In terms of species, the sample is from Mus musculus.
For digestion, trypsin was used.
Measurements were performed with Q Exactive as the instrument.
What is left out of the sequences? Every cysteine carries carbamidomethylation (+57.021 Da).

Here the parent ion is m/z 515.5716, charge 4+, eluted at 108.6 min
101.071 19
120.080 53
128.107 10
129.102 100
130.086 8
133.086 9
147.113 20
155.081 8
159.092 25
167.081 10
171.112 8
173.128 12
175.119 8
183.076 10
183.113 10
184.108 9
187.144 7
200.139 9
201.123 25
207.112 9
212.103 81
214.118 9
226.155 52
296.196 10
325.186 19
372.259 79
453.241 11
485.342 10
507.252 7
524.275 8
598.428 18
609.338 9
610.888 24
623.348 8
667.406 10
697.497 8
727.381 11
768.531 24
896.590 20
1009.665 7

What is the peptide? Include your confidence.
VTIAQGGVLPNIQAVLLPKK
Estimated probability: 0.99

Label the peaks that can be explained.
147.113 y1+; 372.259 y3+; 485.342 y4+; 598.428 y5+; 697.497 y6+; 768.531 y7+; 896.590 y8+; 1009.665 y9+; 610.888 y11++; 201.123 b2+; 129.102 y1-H2O+; 130.086 y1-NH3+; 183.113 b2-H2O+; 296.196 b3-H2O+; 609.338 b7-H2O+; 173.128 a2+; 214.118 int. GGV; 325.186 int. LPN; 453.241 int. PNIQ; 623.348 int. PNIQAV; 101.071 immonium Q

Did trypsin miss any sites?
The number of missed sites is 1: after K19.

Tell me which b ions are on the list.
b2.

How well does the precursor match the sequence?
The error is +0.4 ppm, given a calculated m/z of 515.5714.

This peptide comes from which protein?
Histone H2A type 1-B (H2ac4, C0HKE1), residues 101 to 120 (other genes whose proteins hold it: 11).